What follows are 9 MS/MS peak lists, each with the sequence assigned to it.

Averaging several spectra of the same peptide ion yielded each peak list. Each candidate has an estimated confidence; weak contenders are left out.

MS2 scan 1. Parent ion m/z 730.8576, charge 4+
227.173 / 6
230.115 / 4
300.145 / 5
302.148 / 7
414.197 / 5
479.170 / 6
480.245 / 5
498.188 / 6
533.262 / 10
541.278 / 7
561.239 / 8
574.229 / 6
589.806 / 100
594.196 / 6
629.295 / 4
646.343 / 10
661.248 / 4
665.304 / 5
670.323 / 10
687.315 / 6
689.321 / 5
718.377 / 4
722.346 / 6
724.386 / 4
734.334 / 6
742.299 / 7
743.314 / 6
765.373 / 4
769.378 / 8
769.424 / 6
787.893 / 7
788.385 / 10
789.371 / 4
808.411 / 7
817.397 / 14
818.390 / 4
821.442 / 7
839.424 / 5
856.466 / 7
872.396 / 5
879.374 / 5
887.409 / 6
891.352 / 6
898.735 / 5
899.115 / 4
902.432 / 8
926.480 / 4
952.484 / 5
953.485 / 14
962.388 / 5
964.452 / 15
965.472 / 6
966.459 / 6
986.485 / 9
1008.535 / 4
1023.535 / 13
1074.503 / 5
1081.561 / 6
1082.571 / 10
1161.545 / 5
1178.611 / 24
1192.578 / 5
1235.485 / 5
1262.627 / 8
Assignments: 533.26 is y4+ | 670.32 is y5+ +H | 817.40 is y6+ +F | 964.45 is y7+ +F | 1262.63 is y10+ +ANI | 787.89 is y13++ +NPT | 902.43 is y16++ +ASA | 898.74 is y24+++ | 227.17 is b2+ +LL | 887.41 is b8+ | 986.49 is b9+ +V | 629.30 is b12-H2O++ | 722.35 is b14-NH3++ | 230.12 is ASA internal | 302.15 is VMA internal | 561.24 is FFHE internal | 788.39 is y13++ M+1 | 818.39 is y6+ M+1
Possible peptides: {"LLYDSAHSVMASANPTANIFFHEAWK": 0.90}
Bond coverage: 10 of 25

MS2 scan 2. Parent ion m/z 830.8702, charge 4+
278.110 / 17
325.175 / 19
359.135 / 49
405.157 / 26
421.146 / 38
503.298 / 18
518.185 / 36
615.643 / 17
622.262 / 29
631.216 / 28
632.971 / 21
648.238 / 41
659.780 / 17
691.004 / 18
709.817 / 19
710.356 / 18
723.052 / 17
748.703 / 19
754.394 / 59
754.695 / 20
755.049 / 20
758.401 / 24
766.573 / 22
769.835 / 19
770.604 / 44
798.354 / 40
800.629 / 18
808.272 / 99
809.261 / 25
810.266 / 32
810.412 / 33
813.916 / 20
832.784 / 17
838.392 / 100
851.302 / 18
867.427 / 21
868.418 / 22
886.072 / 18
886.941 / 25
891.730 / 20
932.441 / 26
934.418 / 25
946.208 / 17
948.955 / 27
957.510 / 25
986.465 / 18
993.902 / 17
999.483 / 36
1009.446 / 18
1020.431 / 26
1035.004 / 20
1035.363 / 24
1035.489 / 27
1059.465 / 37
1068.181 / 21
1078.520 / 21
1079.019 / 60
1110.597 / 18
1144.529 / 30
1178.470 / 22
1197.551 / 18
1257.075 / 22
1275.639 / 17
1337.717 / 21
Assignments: 810.41 is y13++ | 867.43 is y14++ +N | 948.96 is y15++ +Y | 632.97 is y15+++ | 999.48 is y16++ +T | 1035.00 is y17++ +A | 1078.52 is y18++ +S | 1257.08 is y21++ +PEM | 838.39 is y21+++ | 891.73 is y22+++ +C(cam) | 934.42 is y23+++ +Q | 769.84 is y25++++ +C(cam)D | 405.16 is b3+ +MLC(cam) | 648.24 is b5+ +DQ | 808.27 is b6+ +C(cam) | 631.22 is b5-NH3+ | 1035.49 is y17++ M+1
Possible peptides: {"MLC(cam)DQC(cam)PEMSATYNWVHTETQLEHLAR": 0.90}
Bond coverage: 11 of 26

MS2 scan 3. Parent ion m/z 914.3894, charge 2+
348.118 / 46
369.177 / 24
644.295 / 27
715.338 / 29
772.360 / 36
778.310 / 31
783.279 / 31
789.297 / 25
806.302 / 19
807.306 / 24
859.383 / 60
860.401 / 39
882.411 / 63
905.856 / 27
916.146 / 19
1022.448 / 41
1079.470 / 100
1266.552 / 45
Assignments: 644.30 is y6+ | 715.34 is y7+ +A | 772.36 is y8+ +G | 859.38 is y9+ +S | 1022.45 is y10+ +Y | 1079.47 is y11+ +G | 348.12 is b3+ +MES | 806.30 is b8+ | 778.31 is a8+ | 905.86 is precursor-NH3++
Possible peptides: {"MESSGAWGYSGANSGNPR": 0.90}
Bond coverage: 7 of 17

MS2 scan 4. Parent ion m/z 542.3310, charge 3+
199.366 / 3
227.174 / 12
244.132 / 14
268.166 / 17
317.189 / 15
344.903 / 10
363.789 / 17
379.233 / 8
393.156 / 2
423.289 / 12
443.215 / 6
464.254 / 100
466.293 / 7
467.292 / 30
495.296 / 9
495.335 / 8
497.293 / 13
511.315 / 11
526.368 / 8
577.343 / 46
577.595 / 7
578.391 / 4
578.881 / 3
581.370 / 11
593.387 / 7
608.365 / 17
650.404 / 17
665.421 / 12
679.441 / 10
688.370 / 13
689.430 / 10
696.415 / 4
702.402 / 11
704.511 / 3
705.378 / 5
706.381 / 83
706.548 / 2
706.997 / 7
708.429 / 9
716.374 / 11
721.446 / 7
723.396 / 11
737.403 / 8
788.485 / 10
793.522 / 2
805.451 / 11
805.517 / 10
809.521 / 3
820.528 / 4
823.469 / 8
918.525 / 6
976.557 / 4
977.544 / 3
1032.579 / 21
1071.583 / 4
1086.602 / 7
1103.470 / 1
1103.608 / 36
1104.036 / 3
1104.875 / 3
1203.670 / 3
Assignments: 317.19 is y3+ +AAR | 464.25 is y4+ +F | 577.34 is y5+ +L | 706.38 is y6+ +E | 805.45 is y7+ +V | 918.53 is y8+ +L | 1032.58 is y10+ +GG | 1103.61 is y11+ +A | 227.17 is b2+ +LL | 423.29 is b4+ +VP | 593.39 is b6+ +VA | 650.40 is b7+ +G | 820.53 is b9+ +GL | 688.37 is y6-H2O+ | 1086.60 is y11-NH3+ | 689.43 is b8-H2O+ | 268.17 is PVA internal
Possible peptides: {"LLVPVAGGLVELFAAR": 0.99}
Bond coverage: 11 of 15

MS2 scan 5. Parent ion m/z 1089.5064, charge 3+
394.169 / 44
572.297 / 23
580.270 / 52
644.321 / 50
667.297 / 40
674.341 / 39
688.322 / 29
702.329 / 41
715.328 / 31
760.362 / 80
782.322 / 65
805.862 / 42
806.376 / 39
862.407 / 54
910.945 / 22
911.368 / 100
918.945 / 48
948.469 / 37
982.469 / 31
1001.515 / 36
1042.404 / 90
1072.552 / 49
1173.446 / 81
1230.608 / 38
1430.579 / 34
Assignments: 394.17 is y3+ +C(cam)SK | 580.27 is y5+ +SV | 667.30 is y6+ +S | 782.32 is y7+ +D | 911.37 is y8+ +E | 1042.40 is y9+ +M | 1173.45 is y10+ +M | 1430.58 is y13+ +GSL | 572.30 is b6+ | 1001.52 is b10+ | 1072.55 is b11+ +A
Possible peptides: {"LVSSGQTNTLANTC(cam)YLLGSLMMEDSSVC(cam)SK": 0.90}
Bond coverage: 11 of 29

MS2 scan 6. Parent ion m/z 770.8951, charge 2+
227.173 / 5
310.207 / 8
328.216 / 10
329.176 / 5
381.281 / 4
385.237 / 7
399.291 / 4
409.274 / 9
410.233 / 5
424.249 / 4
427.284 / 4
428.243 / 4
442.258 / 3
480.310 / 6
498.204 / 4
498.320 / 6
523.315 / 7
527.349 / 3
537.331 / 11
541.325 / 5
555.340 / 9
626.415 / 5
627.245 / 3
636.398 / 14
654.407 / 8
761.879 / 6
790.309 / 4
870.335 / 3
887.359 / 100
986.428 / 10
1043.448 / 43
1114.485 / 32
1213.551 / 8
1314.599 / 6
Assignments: 498.20 is y3+ +YC(cam)R | 627.25 is y4+ +E | 790.31 is y5+ +Y | 887.36 is y6+ +P | 986.43 is y7+ +V | 1043.45 is y8+ +G | 1114.49 is y9+ +A | 1213.55 is y10+ +V | 1314.60 is y11+ +T | 227.17 is b2+ +LL | 328.22 is b3+ +T | 427.28 is b4+ +V | 498.32 is b5+ +A | 555.34 is b6+ +G | 654.41 is b7+ +V | 870.34 is y6-NH3+ | 310.21 is b3-H2O+ | 409.27 is b4-H2O+ | 480.31 is b5-H2O+ | 537.33 is b6-H2O+ | 636.40 is b7-H2O+ | 399.29 is a4+ | 527.35 is a6+ | 626.42 is a7+ | 761.88 is precursor-H2O++ | 329.18 is TVAG internal | 385.24 is LTVA internal
Possible peptides: {"LLTVAGVPYEYC(cam)R": 0.99}
Bond coverage: 9 of 12

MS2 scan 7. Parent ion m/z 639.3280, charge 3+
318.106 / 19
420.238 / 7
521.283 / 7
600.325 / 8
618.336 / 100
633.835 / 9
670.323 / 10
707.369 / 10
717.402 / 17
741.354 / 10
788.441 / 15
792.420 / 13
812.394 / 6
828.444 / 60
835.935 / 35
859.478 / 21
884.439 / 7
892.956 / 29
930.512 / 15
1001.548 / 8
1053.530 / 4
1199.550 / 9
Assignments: 420.24 is y4+ | 521.28 is y5+ +T | 618.34 is y6+ +P | 717.40 is y7+ +V | 788.44 is y8+ +A | 859.48 is y9+ +A | 930.51 is y10+ +A | 1001.55 is y11+ +A | 633.84 is y13++ +HQ | 707.37 is y14++ +F | 792.42 is y16++ +GL | 835.94 is y17++ +S | 892.96 is y18++ +N | 1199.55 is b12+ | 600.33 is y6-H2O+ | 884.44 is y18-NH3++
Possible peptides: {"MNSGLFHQAAAAVPTSSVK": 0.99}
Bond coverage: 13 of 18

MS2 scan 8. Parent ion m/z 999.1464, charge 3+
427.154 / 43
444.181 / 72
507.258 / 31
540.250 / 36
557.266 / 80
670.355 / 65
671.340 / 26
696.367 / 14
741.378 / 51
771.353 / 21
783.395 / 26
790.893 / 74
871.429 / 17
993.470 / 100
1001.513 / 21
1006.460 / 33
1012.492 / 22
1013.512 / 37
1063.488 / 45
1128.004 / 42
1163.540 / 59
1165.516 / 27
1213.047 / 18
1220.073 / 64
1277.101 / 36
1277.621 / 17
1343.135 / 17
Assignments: 783.40 is y7+ | 1012.49 is y9+ +TQ | 790.89 is y15++ | 1006.46 is y19++ | 1063.49 is y20++ +N | 1128.00 is y21++ +E | 1163.54 is y22++ +A | 1220.07 is y23++ +L | 444.18 is b4+ | 557.27 is b5+ +I | 670.36 is b6+ +L | 741.38 is b7+ +A | 427.15 is b4-NH3+ | 540.25 is b5-NH3+ | 993.47 is precursor-NH3+++
Possible peptides: {"NPTMILAENGMDQPGDVSITQGVHDTVR": 0.90}
Bond coverage: 9 of 27

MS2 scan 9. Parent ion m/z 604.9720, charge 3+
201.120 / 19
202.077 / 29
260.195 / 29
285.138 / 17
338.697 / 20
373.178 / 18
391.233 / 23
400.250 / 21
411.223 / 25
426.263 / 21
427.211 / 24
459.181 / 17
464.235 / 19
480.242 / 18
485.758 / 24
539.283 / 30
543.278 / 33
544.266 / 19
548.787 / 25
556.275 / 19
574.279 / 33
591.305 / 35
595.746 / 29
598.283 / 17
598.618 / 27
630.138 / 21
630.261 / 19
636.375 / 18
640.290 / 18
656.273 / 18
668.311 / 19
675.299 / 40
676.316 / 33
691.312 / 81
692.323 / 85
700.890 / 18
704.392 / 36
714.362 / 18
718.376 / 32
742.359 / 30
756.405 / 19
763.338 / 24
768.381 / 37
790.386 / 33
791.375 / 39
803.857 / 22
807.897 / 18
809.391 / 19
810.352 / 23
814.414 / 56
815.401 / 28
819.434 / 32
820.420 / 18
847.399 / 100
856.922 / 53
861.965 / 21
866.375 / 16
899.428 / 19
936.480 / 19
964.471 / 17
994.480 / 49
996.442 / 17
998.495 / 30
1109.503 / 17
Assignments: 260.20 is y2+ +IK | 691.31 is y6+ | 790.39 is y7+ +V | 847.40 is y8+ +G | 994.48 is y9+ +F | 1109.50 is y10+ +D | 591.31 is b5+ | 704.39 is b6+ +L | 819.43 is b7+ +D | 574.28 is b5-NH3+
Possible peptides: {"LYISNLDFGVSNDDIK": 0.90}
Bond coverage: 7 of 15

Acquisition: The sample material stems from Zea mays. Fragmentation used: CID.